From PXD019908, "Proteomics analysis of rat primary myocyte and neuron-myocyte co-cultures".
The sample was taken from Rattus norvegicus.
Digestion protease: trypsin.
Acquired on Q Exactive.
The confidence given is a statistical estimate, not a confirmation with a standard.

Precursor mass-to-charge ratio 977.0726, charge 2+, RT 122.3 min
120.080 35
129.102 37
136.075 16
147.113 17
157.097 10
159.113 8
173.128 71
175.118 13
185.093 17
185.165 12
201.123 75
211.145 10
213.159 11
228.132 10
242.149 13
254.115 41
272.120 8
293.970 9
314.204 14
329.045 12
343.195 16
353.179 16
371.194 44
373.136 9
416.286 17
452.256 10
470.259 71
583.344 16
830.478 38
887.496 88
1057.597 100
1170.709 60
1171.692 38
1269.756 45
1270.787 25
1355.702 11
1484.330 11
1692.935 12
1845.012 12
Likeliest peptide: SILPSSVVIGLGPSVMGLVK (confidence 90%)
Calculated mass: 1952.1380 Da
Mass error: -3.8 ppm
Explained intensity: 65%
Cleavages seen: 8 of 19
Measured neutral mass: 1952.131 Da
Order taken from the database: S1-I2, P4-V7, V8-I9, G10-L11, P13-M16, G17-V19
Peak labels:
129.102  y1-H2O
147.113  y1
157.097  PS-CO internal
173.128  a2
185.093  PS internal
185.165  VI-CO internal
201.123  b2
211.145  LP internal
213.159  VI internal
228.132  GLG internal
314.204  b3
371.194  PSSV internal
416.286  y4
470.259  PSSVV internal
583.344  PSSVVI internal
830.478  y8
887.496  y9
1057.597  y11
1269.756  y13